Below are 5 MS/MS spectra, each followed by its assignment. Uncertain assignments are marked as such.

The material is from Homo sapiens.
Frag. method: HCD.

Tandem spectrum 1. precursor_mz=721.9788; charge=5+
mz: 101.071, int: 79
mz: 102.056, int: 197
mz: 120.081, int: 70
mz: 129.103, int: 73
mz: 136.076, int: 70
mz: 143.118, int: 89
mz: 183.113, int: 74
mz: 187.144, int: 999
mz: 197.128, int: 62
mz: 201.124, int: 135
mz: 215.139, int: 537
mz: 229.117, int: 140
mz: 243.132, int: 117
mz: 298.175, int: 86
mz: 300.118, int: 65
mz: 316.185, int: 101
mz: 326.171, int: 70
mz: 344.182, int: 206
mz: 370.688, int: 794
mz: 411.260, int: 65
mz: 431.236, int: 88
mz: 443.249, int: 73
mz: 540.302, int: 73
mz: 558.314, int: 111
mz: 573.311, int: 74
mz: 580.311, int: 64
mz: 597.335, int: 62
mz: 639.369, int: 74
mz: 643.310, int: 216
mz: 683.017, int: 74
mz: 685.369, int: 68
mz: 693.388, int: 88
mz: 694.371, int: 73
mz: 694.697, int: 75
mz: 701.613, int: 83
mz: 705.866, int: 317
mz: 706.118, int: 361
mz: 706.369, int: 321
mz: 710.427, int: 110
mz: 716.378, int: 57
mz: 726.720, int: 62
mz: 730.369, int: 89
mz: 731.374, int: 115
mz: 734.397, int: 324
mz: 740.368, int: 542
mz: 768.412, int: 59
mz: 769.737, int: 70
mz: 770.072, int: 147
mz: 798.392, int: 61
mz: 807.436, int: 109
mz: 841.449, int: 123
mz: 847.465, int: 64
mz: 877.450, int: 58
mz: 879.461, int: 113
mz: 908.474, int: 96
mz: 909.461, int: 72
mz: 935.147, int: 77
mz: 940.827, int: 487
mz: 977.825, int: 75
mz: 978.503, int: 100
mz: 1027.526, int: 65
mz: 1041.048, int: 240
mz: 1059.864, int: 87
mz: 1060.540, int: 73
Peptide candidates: {"TITLEVEPSDTIEN[Deamidated]VKAKIQDKEGIPPDQQRL": "25%", "TITLEVEPSDTIENVKAKIQ[Deamidated]DKEGIPPDQQRL": "20%", "TITLEVEPSDTIENVKAKIQDKEGIPPDQ[Deamidated]QRL": "15%", "TITLEVEPSDTIENVKAKIQDKEGIPPDQQ[Deamidated]RL": "15%", "none of these": "25%"}
The doubt is over which residue is modified.
Observed mass: 3604.858 Da
Annotated peaks, assuming the first:
mz: 101.071, int: 79 immonium Q
mz: 102.056, int: 197 immonium E
mz: 120.081, int: 70 unknown
mz: 129.103, int: 73 unknown
mz: 136.076, int: 70 unknown
mz: 143.118, int: 89 unknown
mz: 183.113, int: 74 unknown
mz: 187.144, int: 999 a2
mz: 197.128, int: 62 b2-H2O
mz: 201.124, int: 135 unknown
mz: 215.139, int: 537 b2
mz: 229.117, int: 140 unknown
mz: 243.132, int: 117 unknown
mz: 298.175, int: 86 b3-H2O
mz: 300.118, int: 65 int. PSD
mz: 316.185, int: 101 b3
mz: 326.171, int: 70 int. VEP
mz: 344.182, int: 206 int. TLE
mz: 370.688, int: 794 unknown
mz: 411.260, int: 65 b4-H2O
mz: 431.236, int: 88 unknown
mz: 443.249, int: 73 int. TLEV
mz: 540.302, int: 73 b5-H2O
mz: 558.314, int: 111 b5
mz: 573.311, int: 74 unknown
mz: 580.311, int: 64 unknown
mz: 597.335, int: 62 unknown
mz: 639.369, int: 74 b6-H2O
mz: 643.310, int: 216 unknown
mz: 683.017, int: 74 unknown
mz: 685.369, int: 68 unknown
mz: 693.388, int: 88 unknown
mz: 694.371, int: 73 unknown
mz: 694.697, int: 75 unknown
mz: 701.613, int: 83 unknown
mz: 705.866, int: 317 unknown
mz: 706.118, int: 361 unknown
mz: 706.369, int: 321 unknown
mz: 710.427, int: 110 unknown
mz: 716.378, int: 57 unknown
mz: 726.720, int: 62 y19 3+
mz: 730.369, int: 89 unknown
mz: 731.374, int: 115 unknown
mz: 734.397, int: 324 unknown
mz: 740.368, int: 542 unknown
mz: 768.412, int: 59 b7-H2O
mz: 769.737, int: 70 y20 3+
mz: 770.072, int: 147 y20 3+ iso1
mz: 798.392, int: 61 unknown
mz: 807.436, int: 109 y21 3+
mz: 841.449, int: 123 unknown
mz: 847.465, int: 64 unknown
mz: 877.450, int: 58 b16-NH3 2+
mz: 879.461, int: 113 y23 3+
mz: 908.474, int: 96 y24 3+
mz: 909.461, int: 72 unknown
mz: 935.147, int: 77 unknown
mz: 940.827, int: 487 y25 3+
mz: 977.825, int: 75 unknown
mz: 978.503, int: 100 unknown
mz: 1027.526, int: 65 unknown
mz: 1041.048, int: 240 unknown
mz: 1059.864, int: 87 y28 3+
mz: 1060.540, int: 73 unknown

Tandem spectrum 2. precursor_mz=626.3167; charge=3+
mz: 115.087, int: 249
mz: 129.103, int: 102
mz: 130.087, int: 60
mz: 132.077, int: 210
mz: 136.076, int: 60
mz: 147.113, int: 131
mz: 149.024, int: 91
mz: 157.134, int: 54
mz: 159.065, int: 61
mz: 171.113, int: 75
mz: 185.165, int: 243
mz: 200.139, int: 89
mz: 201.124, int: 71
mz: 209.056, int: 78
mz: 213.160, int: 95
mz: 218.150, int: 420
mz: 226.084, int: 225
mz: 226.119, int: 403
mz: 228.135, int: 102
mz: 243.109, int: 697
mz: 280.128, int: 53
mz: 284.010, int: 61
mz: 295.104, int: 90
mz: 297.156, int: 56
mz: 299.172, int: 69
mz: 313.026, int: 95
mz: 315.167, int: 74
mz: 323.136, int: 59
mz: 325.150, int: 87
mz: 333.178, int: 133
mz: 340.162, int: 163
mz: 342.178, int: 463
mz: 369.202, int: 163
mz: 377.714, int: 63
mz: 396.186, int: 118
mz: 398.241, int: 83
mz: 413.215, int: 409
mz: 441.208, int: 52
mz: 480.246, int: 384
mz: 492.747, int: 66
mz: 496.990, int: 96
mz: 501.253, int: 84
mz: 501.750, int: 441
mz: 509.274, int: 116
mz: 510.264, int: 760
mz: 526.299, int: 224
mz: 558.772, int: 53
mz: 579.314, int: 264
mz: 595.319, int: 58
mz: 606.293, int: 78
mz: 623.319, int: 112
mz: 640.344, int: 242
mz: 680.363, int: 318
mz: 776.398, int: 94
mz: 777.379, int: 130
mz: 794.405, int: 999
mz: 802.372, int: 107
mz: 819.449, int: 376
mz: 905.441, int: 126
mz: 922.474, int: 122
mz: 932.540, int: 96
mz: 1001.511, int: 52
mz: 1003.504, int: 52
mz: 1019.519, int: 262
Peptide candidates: {"AKN[Deamidated]QVAMNPQNTVFDAK": "70%", "AKNQVAMN[Deamidated]PQNTVFDAK": "15%", "AKNQ[Deamidated]VAMNPQNTVFDAK": "15%"}
The doubt is over which residue is modified.
Protein's organism: Homo sapiens
Observed mass: 1875.928 Da
Annotated peaks, assuming the first:
mz: 115.087, int: 249 unknown
mz: 129.103, int: 102 y1-H2O
mz: 130.087, int: 60 y1-NH3
mz: 132.077, int: 210 unknown
mz: 136.076, int: 60 unknown
mz: 147.113, int: 131 y1
mz: 149.024, int: 91 unknown
mz: 157.134, int: 54 unknown
mz: 159.065, int: 61 unknown
mz: 171.113, int: 75 int. VA
mz: 185.165, int: 243 unknown
mz: 200.139, int: 89 b2
mz: 201.124, int: 71 y2-NH3
mz: 209.056, int: 78 unknown
mz: 213.160, int: 95 unknown
mz: 218.150, int: 420 y2
mz: 226.084, int: 225 unknown
mz: 226.119, int: 403 int. PQ
mz: 228.135, int: 102 int. QV
mz: 243.109, int: 697 int. QN
mz: 280.128, int: 53 unknown
mz: 284.010, int: 61 unknown
mz: 295.104, int: 90 unknown
mz: 297.156, int: 56 b3-H2O
mz: 299.172, int: 69 int. QVA
mz: 313.026, int: 95 unknown
mz: 315.167, int: 74 b3
mz: 323.136, int: 59 unknown
mz: 325.150, int: 87 unknown
mz: 333.178, int: 133 y3
mz: 340.162, int: 163 int. NPQ
mz: 342.178, int: 463 unknown
mz: 369.202, int: 163 unknown
mz: 377.714, int: 63 unknown
mz: 396.186, int: 118 unknown
mz: 398.241, int: 83 unknown
mz: 413.215, int: 409 unknown
mz: 441.208, int: 52 int. PQNT
mz: 480.246, int: 384 y4
mz: 492.747, int: 66 unknown
mz: 496.990, int: 96 unknown
mz: 501.253, int: 84 y9-H2O 2+
mz: 501.750, int: 441 y9-NH3 2+
mz: 509.274, int: 116 unknown
mz: 510.264, int: 760 y9 2+
mz: 526.299, int: 224 unknown
mz: 558.772, int: 53 y10-NH3 2+
mz: 579.314, int: 264 y5
mz: 595.319, int: 58 b6-H2O
mz: 606.293, int: 78 unknown
mz: 623.319, int: 112 unknown
mz: 640.344, int: 242 unknown
mz: 680.363, int: 318 y6
mz: 776.398, int: 94 y7-H2O
mz: 777.379, int: 130 y7-NH3
mz: 794.405, int: 999 y7
mz: 802.372, int: 107 unknown
mz: 819.449, int: 376 unknown
mz: 905.441, int: 126 y8-NH3
mz: 922.474, int: 122 y8
mz: 932.540, int: 96 unknown
mz: 1001.511, int: 52 y9-H2O
mz: 1003.504, int: 52 unknown
mz: 1019.519, int: 262 y9

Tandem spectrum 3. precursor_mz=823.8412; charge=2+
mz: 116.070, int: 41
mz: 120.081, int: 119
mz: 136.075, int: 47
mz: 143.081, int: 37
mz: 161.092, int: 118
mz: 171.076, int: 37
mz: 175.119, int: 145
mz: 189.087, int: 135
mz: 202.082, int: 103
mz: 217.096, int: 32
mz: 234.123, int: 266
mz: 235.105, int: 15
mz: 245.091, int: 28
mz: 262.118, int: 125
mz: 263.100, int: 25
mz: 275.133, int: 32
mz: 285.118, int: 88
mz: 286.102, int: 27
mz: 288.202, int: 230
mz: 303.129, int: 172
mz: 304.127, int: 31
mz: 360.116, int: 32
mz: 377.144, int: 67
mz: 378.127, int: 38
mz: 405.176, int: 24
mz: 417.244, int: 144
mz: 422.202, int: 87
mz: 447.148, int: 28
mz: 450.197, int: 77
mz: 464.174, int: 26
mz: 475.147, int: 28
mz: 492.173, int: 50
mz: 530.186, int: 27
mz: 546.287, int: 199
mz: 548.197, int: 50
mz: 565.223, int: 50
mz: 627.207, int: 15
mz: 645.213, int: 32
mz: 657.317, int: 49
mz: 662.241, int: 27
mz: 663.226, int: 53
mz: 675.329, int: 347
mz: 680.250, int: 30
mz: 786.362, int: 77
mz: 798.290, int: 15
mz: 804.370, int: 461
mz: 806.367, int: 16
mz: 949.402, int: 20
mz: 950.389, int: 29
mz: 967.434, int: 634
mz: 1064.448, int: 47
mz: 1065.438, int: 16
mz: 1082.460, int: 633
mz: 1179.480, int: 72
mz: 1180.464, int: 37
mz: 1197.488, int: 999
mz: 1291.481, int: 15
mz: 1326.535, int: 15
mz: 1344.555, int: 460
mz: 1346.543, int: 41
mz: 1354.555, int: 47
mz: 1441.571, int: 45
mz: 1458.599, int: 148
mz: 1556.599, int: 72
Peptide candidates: {"TSNFDDYEEEEIR": "99%"}
Mass error: -4.0 ppm
Protein's organism: Homo sapiens
Observed mass: 1645.668 Da
Annotated peaks:
mz: 116.070, int: 41 unknown
mz: 120.081, int: 119 immonium F
mz: 136.075, int: 47 immonium Y
mz: 143.081, int: 37 unknown
mz: 161.092, int: 118 a2
mz: 171.076, int: 37 b2-H2O
mz: 175.119, int: 145 y1
mz: 189.087, int: 135 b2
mz: 202.082, int: 103 int. SN
mz: 217.096, int: 32 unknown
mz: 234.123, int: 266 int. NF-CO
mz: 235.105, int: 15 int. FD-CO
mz: 245.091, int: 28 unknown
mz: 262.118, int: 125 int. NF
mz: 263.100, int: 25 int. FD
mz: 275.133, int: 32 a3
mz: 285.118, int: 88 b3-H2O
mz: 286.102, int: 27 b3-NH3
mz: 288.202, int: 230 y2
mz: 303.129, int: 172 b3
mz: 304.127, int: 31 unknown
mz: 360.116, int: 32 unknown
mz: 377.144, int: 67 int. NFD
mz: 378.127, int: 38 int. FDD
mz: 405.176, int: 24 unknown
mz: 417.244, int: 144 y3
mz: 422.202, int: 87 a4
mz: 447.148, int: 28 unknown
mz: 450.197, int: 77 b4
mz: 464.174, int: 26 int. SNFD
mz: 475.147, int: 28 unknown
mz: 492.173, int: 50 int. NFDD
mz: 530.186, int: 27 unknown
mz: 546.287, int: 199 y4
mz: 548.197, int: 50 b5-NH3
mz: 565.223, int: 50 b5
mz: 627.207, int: 15 unknown
mz: 645.213, int: 32 unknown
mz: 657.317, int: 49 y5-H2O
mz: 662.241, int: 27 b6-H2O
mz: 663.226, int: 53 b6-NH3
mz: 675.329, int: 347 y5
mz: 680.250, int: 30 b6
mz: 786.362, int: 77 y6-H2O
mz: 798.290, int: 15 unknown
mz: 804.370, int: 461 y6
mz: 806.367, int: 16 unknown
mz: 949.402, int: 20 unknown
mz: 950.389, int: 29 unknown
mz: 967.434, int: 634 y7
mz: 1064.448, int: 47 y8-H2O
mz: 1065.438, int: 16 y8-NH3
mz: 1082.460, int: 633 y8
mz: 1179.480, int: 72 y9-H2O
mz: 1180.464, int: 37 y9-NH3
mz: 1197.488, int: 999 y9
mz: 1291.481, int: 15 unknown
mz: 1326.535, int: 15 y10-H2O
mz: 1344.555, int: 460 y10
mz: 1346.543, int: 41 unknown
mz: 1354.555, int: 47 unknown
mz: 1441.571, int: 45 y11-NH3
mz: 1458.599, int: 148 y11
mz: 1556.599, int: 72 unknown

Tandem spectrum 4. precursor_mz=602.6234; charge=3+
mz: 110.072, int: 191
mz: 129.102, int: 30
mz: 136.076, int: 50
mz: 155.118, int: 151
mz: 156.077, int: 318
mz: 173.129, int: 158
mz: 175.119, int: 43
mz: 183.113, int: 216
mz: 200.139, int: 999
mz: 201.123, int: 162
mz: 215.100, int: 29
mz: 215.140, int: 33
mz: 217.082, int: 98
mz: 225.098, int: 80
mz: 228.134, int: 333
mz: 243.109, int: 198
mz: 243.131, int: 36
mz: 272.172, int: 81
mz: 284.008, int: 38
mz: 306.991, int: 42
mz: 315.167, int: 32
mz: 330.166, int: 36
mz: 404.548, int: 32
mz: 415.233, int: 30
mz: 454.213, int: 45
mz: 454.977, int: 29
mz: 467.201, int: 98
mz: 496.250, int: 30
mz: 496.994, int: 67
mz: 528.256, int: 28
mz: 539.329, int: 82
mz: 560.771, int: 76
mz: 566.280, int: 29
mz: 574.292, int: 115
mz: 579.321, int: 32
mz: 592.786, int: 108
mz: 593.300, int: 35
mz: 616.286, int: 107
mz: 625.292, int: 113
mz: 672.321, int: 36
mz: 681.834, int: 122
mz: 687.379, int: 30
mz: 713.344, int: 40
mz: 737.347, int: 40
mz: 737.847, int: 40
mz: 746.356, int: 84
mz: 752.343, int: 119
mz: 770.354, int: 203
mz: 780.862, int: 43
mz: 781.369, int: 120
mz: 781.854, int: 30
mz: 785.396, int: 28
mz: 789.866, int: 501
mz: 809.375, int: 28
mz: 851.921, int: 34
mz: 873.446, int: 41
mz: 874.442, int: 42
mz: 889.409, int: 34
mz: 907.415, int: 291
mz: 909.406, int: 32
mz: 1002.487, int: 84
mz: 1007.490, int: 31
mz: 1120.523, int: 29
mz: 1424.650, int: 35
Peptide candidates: {"NLSEIENVHGFVSHSH": "99%"}
Mass error: -0.5 ppm
Protein's organism: Homo sapiens
Observed mass: 1804.848 Da
Annotated peaks:
mz: 110.072, int: 191 immonium H
mz: 129.102, int: 30 unknown
mz: 136.076, int: 50 unknown
mz: 155.118, int: 151 unknown
mz: 156.077, int: 318 y1
mz: 173.129, int: 158 int. LS-CO
mz: 175.119, int: 43 unknown
mz: 183.113, int: 216 int. LS-H2O
mz: 200.139, int: 999 a2
mz: 201.123, int: 162 int. LS
mz: 215.100, int: 29 unknown
mz: 215.140, int: 33 unknown
mz: 217.082, int: 98 int. SE
mz: 225.098, int: 80 y2-H2O
mz: 228.134, int: 333 b2
mz: 243.109, int: 198 y2
mz: 243.131, int: 36 unknown
mz: 272.172, int: 81 unknown
mz: 284.008, int: 38 unknown
mz: 306.991, int: 42 unknown
mz: 315.167, int: 32 b3
mz: 330.166, int: 36 int. LSE
mz: 404.548, int: 32 unknown
mz: 415.233, int: 30 unknown
mz: 454.213, int: 45 y8 2+
mz: 454.977, int: 29 unknown
mz: 467.201, int: 98 y4
mz: 496.250, int: 30 unknown
mz: 496.994, int: 67 unknown
mz: 528.256, int: 28 unknown
mz: 539.329, int: 82 unknown
mz: 560.771, int: 76 y10 2+
mz: 566.280, int: 29 unknown
mz: 574.292, int: 115 unknown
mz: 579.321, int: 32 unknown
mz: 592.786, int: 108 unknown
mz: 593.300, int: 35 unknown
mz: 616.286, int: 107 y11-H2O 2+
mz: 625.292, int: 113 y11 2+
mz: 672.321, int: 36 unknown
mz: 681.834, int: 122 y12 2+
mz: 687.379, int: 30 unknown
mz: 713.344, int: 40 y6
mz: 737.347, int: 40 y13-H2O 2+
mz: 737.847, int: 40 y13-NH3 2+
mz: 746.356, int: 84 y13 2+
mz: 752.343, int: 119 y7-H2O
mz: 770.354, int: 203 y7
mz: 780.862, int: 43 y14-H2O 2+
mz: 781.369, int: 120 y14-NH3 2+
mz: 781.854, int: 30 unknown
mz: 785.396, int: 28 unknown
mz: 789.866, int: 501 y14 2+
mz: 809.375, int: 28 unknown
mz: 851.921, int: 34 unknown
mz: 873.446, int: 41 unknown
mz: 874.442, int: 42 unknown
mz: 889.409, int: 34 y8-H2O
mz: 907.415, int: 291 y8
mz: 909.406, int: 32 unknown
mz: 1002.487, int: 84 unknown
mz: 1007.490, int: 31 unknown
mz: 1120.523, int: 29 y10
mz: 1424.650, int: 35 unknown

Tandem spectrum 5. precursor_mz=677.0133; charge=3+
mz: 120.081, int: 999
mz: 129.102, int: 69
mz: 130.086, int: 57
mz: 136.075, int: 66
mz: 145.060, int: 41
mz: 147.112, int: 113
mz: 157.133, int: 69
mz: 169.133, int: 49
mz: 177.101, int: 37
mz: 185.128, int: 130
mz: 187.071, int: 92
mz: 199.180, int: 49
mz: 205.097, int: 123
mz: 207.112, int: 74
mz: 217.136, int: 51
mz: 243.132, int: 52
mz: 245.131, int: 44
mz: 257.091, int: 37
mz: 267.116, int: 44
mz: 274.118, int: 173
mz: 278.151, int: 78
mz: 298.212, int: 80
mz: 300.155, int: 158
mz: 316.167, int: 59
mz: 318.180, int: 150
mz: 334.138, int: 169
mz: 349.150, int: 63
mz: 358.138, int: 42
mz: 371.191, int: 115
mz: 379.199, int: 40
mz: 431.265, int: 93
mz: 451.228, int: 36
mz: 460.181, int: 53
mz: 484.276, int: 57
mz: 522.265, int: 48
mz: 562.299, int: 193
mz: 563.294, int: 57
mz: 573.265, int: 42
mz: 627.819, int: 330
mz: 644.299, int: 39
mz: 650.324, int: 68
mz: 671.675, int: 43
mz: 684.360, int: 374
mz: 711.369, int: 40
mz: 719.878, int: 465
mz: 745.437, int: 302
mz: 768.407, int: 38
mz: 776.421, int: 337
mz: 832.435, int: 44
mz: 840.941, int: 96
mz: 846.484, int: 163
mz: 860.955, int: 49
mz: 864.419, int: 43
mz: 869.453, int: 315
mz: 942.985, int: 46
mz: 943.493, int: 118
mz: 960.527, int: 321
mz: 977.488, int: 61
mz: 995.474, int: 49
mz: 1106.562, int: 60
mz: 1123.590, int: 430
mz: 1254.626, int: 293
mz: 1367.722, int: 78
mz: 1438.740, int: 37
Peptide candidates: {"GSFGELALMYNTP[Oxidation]RAATIT": "90%"}
Mass error: +9.6 ppm
Protein's organism: Homo sapiens
Observed mass: 2028.018 Da
Annotated peaks:
mz: 120.081, int: 999 immonium F
mz: 129.102, int: 69 unknown
mz: 130.086, int: 57 unknown
mz: 136.075, int: 66 immonium Y
mz: 145.060, int: 41 b2
mz: 147.112, int: 113 unknown
mz: 157.133, int: 69 unknown
mz: 169.133, int: 49 unknown
mz: 177.101, int: 37 unknown
mz: 185.128, int: 130 unknown
mz: 187.071, int: 92 unknown
mz: 199.180, int: 49 unknown
mz: 205.097, int: 123 unknown
mz: 207.112, int: 74 unknown
mz: 217.136, int: 51 unknown
mz: 243.132, int: 52 unknown
mz: 245.131, int: 44 unknown
mz: 257.091, int: 37 unknown
mz: 267.116, int: 44 unknown
mz: 274.118, int: 173 b3-H2O
mz: 278.151, int: 78 unknown
mz: 298.212, int: 80 unknown
mz: 300.155, int: 158 unknown
mz: 316.167, int: 59 unknown
mz: 318.180, int: 150 unknown
mz: 334.138, int: 169 unknown
mz: 349.150, int: 63 b4
mz: 358.138, int: 42 unknown
mz: 371.191, int: 115 unknown
mz: 379.199, int: 40 unknown
mz: 431.265, int: 93 unknown
mz: 451.228, int: 36 unknown
mz: 460.181, int: 53 b5-H2O
mz: 484.276, int: 57 unknown
mz: 522.265, int: 48 unknown
mz: 562.299, int: 193 y10 2+
mz: 563.294, int: 57 unknown
mz: 573.265, int: 42 b6-H2O
mz: 627.819, int: 330 y11 2+
mz: 644.299, int: 39 b7-H2O
mz: 650.324, int: 68 unknown
mz: 671.675, int: 43 unknown
mz: 684.360, int: 374 y12 2+
mz: 711.369, int: 40 y13-NH3 2+
mz: 719.878, int: 465 y13 2+
mz: 745.437, int: 302 y7
mz: 768.407, int: 38 unknown
mz: 776.421, int: 337 y14 2+
mz: 832.435, int: 44 y15-NH3 2+
mz: 840.941, int: 96 y15 2+
mz: 846.484, int: 163 y8
mz: 860.955, int: 49 y16-NH3 2+
mz: 864.419, int: 43 unknown
mz: 869.453, int: 315 y16 2+
mz: 942.985, int: 46 y17 2+
mz: 943.493, int: 118 y9-NH3
mz: 960.527, int: 321 y9
mz: 977.488, int: 61 y18-H2O 2+
mz: 995.474, int: 49 unknown
mz: 1106.562, int: 60 y10-NH3
mz: 1123.590, int: 430 y10
mz: 1254.626, int: 293 y11
mz: 1367.722, int: 78 y12
mz: 1438.740, int: 37 y13